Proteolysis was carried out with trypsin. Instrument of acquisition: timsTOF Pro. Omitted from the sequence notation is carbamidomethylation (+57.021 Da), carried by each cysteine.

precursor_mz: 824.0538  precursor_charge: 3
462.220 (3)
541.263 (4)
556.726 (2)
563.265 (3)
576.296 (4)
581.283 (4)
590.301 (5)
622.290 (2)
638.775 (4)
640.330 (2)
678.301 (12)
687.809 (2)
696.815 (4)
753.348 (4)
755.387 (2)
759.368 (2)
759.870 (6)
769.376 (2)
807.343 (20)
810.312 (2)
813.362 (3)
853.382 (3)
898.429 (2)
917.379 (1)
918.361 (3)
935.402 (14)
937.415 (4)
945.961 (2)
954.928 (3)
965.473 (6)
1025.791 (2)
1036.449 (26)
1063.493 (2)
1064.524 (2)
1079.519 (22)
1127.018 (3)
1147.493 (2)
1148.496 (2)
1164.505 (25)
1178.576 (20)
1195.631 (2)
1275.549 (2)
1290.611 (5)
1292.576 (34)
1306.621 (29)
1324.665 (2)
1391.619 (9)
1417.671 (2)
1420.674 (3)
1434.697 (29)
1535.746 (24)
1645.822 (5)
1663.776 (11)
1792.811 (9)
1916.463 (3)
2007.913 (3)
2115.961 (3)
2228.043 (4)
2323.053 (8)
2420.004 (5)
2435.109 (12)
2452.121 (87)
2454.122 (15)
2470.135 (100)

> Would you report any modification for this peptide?
Nope.

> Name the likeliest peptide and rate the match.
NQLEHTELNVQQTQEDTDEAK
Match confidence: confident

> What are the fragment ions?
  462.220 y4
  563.265 y5
  581.283 b10-NH3^2+
  622.290 b5
  678.301 y6
  687.809 y12-NH3^2+
  753.348 y13^2+
  759.368 b13-H2O^2+
  759.870 b13-NH3^2+
  807.343 y7
  917.379 y8-H2O
  918.361 y8-NH3
  935.402 y8
  965.473 b8
  1036.449 y9
  1079.519 b9
  1127.018 b19^2+
  1147.493 y10-NH3
  1148.496 y10-NH3 M+1
  1164.505 y10
  1178.576 b10
  1275.549 y11-NH3
  1292.576 y11
  1306.621 b11
  1391.619 y12
  1417.671 b12-NH3
  1434.697 b12
  1535.746 b13
  1645.822 b14-H2O
  1663.776 b14
  1792.811 b15
  2228.043 y19
  2470.135 precursor